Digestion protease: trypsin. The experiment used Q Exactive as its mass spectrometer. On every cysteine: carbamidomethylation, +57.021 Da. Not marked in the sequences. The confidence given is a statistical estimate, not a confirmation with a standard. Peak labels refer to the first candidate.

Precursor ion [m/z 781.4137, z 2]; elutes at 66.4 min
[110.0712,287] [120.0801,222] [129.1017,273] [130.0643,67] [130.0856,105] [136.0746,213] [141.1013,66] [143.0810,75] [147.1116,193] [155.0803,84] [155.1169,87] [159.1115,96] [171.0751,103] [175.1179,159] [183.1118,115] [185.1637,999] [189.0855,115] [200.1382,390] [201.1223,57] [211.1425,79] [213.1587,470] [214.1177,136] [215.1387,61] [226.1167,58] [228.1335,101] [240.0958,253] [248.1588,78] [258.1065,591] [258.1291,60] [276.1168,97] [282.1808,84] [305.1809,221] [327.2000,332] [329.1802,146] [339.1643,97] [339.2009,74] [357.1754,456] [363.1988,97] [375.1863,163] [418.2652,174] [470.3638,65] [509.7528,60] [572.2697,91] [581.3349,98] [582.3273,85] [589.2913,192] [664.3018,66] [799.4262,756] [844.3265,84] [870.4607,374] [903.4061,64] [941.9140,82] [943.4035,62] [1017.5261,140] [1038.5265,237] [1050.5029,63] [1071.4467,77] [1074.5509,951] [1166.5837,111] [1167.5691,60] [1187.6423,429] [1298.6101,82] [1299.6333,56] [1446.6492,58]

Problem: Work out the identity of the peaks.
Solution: 185.16 [int(VI-CO)] | 1074.55 [y10] | 799.43 [y7] | 258.11 [b3-H2O] | 213.16 [int(VI)] | 357.18 [b4-H2O] | 1187.64 [y11] | 870.46 [y8] | 120.08 [imm. F] | 589.29 [y5] | 375.19 [b4] | 175.12 [y1] | 1017.53 [y9] | 189.09 [b2] | 171.08 [b2-H2O] | 276.12 [b3] | 363.20 [y3] | 572.27 [y5-NH3] | 282.18 [int(APL)] | 211.14 [int(PL)]

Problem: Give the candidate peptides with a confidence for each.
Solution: STSVIGFAPLPETSR
ID confidence: 99%